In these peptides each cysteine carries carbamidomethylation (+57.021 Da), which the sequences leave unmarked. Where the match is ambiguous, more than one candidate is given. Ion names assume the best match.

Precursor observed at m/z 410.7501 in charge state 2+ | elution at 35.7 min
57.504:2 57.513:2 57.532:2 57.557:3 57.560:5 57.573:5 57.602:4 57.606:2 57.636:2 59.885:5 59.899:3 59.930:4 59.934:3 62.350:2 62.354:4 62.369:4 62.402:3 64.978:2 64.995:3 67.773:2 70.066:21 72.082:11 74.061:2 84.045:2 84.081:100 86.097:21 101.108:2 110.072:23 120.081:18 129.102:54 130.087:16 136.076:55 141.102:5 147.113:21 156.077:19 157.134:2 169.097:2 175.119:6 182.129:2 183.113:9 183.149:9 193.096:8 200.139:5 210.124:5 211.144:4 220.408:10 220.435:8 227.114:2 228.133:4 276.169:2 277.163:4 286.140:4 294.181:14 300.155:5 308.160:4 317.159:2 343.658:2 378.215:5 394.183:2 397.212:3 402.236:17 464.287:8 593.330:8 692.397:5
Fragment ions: immonium V 72.082, immonium E-18 84.045, immonium K-17 84.081, immonium L/I 86.097, a1 101.108, immonium F 120.081, y1-18 129.102, y1-17 130.087, y1 147.113, b2-17 211.144, y2-18 276.169, int(VEG) 286.140, y2 294.181, int(EGL) 300.155, b4-17 397.212, parent-17(2+) 402.236, y4 464.287, y5 593.330, y6 692.397
Proposed peptide: KVEGLFK
Confidence: almost certain
Elemental formula: C39H65N9O10
Theoretical neutral mass: 819.4854 Da
Precursor mass error: +0.3 ppm
Matched intensity: 53%
Bonds covered: 5 of 6
Source protein: Neuropeptide-like 2 (Nplp2, Q9VU58)
Position in protein: 55-61
Measured neutral mass: 819.486 Da

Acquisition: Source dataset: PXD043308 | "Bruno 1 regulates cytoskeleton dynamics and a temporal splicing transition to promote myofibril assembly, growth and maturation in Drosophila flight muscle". The sample is from Drosophila melanogaster. Proteins were subjected to digestion with trypsin. Tandem mass spectra were obtained on Q Exactive HF by means of HCD fragmentation.